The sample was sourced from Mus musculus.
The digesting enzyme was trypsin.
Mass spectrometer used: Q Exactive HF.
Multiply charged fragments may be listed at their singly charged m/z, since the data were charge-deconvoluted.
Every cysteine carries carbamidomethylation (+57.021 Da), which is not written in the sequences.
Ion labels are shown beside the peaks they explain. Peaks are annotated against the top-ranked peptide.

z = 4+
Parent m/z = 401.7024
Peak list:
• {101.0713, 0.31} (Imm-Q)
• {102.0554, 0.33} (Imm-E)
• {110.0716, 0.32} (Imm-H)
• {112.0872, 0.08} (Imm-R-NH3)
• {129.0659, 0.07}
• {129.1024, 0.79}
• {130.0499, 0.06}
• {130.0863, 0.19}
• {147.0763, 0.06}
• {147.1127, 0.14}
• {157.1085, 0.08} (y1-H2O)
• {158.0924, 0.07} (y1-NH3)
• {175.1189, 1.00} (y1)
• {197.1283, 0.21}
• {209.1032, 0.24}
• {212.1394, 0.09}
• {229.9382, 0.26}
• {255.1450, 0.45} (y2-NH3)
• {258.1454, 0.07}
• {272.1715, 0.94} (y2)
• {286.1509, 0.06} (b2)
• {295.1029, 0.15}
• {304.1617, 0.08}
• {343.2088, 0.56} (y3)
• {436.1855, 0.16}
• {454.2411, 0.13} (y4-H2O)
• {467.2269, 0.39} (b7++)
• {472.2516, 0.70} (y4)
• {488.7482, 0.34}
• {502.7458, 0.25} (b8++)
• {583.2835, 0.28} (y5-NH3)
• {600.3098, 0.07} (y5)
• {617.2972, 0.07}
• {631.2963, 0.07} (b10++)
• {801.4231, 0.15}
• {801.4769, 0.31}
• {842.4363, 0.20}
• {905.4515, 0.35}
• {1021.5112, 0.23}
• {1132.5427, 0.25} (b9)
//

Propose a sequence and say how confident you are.
REHRPPCAQEAPR
Estimated confidence: 99%
Also possible: n/a

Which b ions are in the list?
b2, b7, b8, b9 and b10.

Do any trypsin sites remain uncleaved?
1, C-terminal to R1.